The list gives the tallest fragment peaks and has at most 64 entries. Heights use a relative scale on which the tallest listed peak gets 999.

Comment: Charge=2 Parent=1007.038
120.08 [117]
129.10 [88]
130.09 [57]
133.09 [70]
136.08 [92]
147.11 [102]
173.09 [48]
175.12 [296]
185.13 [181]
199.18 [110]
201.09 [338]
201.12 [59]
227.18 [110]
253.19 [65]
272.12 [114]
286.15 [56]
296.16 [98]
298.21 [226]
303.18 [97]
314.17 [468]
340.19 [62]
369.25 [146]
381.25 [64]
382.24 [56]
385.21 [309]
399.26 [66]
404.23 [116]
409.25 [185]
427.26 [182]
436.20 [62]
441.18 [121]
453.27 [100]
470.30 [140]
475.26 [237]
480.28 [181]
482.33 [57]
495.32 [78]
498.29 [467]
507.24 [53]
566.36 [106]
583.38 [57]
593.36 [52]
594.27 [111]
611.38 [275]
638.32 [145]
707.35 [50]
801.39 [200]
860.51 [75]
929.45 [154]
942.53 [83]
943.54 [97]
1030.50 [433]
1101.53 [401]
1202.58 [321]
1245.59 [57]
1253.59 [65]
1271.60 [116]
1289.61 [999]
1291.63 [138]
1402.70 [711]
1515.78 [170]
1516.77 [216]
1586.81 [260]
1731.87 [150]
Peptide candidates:
1. EALLALLSTATQYYATQR (confidence 99%)
Elemental formula: C90H145N23O29
Explained intensity: 77%
Precursor neutral mass: 2012.061 Da
Order not shown by the fragments: E1-A2
Peak identities: 136.08 = imm. Y; 173.09 = a2; 175.12 = y1; 185.13 = int. AL; 199.18 = int. LL-CO; 201.09 = b2; 201.12 = int. LS; 227.18 = int. LL; 286.15 = y2-NH3; 296.16 = b3-H2O; 298.21 = int. ALL; 303.18 = y2; 314.17 = b3; 369.25 = int. ALLA; 399.26 = a4; 404.23 = y3; 409.25 = b4-H2O; 427.26 = b4; 470.30 = a5; 475.26 = y4; 480.28 = b5-H2O; 498.29 = b5; 583.38 = a6; 593.36 = b6-H2O; 611.38 = b6; 638.32 = y5; 801.39 = y6; 929.45 = y7; 1030.50 = y8; 1101.53 = y9; 1202.58 = y10; 1271.60 = y11-H2O; 1289.61 = y11; 1402.70 = y12; 1515.78 = y13; 1516.77 = y13 M+1; 1586.81 = y14

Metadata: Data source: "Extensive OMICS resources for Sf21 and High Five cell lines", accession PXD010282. The study's record names Spodoptera frugiperda and Trichoplusia ni. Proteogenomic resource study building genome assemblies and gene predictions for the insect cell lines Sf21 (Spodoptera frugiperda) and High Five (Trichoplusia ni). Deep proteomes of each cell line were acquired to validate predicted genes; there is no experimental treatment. Sample conditions: strain: Sf21; material: cells; extract: tryptic peptides, high pH reversed-phase prefractionated; method: MaxQuant Andromeda peak list, HCD FTMS. The protease used was trypsin. Charge deconvolution was applied to those fragments whose charge was readable.